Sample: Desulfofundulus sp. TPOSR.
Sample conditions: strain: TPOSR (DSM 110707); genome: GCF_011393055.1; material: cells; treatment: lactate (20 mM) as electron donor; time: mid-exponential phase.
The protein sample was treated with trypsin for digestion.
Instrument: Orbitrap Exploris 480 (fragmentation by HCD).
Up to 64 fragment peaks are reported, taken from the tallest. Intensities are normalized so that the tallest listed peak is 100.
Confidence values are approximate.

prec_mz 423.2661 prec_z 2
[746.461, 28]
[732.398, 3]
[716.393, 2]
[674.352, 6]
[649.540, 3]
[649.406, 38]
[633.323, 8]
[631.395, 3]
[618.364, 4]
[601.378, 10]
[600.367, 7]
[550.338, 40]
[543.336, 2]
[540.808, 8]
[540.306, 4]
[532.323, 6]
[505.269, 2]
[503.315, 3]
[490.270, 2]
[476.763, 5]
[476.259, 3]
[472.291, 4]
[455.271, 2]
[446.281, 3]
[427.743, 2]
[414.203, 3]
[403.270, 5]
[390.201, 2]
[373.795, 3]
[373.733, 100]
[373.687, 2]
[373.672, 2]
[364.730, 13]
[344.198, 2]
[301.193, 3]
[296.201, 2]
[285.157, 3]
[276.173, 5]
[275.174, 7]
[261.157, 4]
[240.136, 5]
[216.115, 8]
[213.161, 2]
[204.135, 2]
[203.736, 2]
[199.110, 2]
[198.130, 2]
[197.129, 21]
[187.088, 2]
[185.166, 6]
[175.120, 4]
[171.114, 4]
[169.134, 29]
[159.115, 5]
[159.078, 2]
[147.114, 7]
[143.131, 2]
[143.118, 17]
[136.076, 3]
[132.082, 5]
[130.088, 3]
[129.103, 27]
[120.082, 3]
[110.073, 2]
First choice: VPVFKAGK (prob. 99%)
Matched intensity: 64%; Bond coverage: 7 of 7; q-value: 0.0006; Neutral mass: 844.518 Da; Stretches of unproven order: none
Assignments:
| m/z | ion |
|---|---|
| 120.082 | Imm-F |
| 129.103 | y1-H2O |
| 130.088 | y1-NH3 |
| 147.114 | y1 |
| 169.134 | a2 |
| 197.129 | b2 |
| 204.135 | y2 |
| 275.174 | y3 |
| 276.173 | int(FK) |
| 296.201 | b3 |
| 344.198 | int(PVF) |
| 373.733 | y7^2+ |
| 403.270 | y4 |
| 446.281 | int(VFKA) |
| 472.291 | int(PVFK) |
| 543.336 | int(PVFKA) |
| 550.338 | y5 |
| 649.406 | y6 |
| 746.461 | y7 |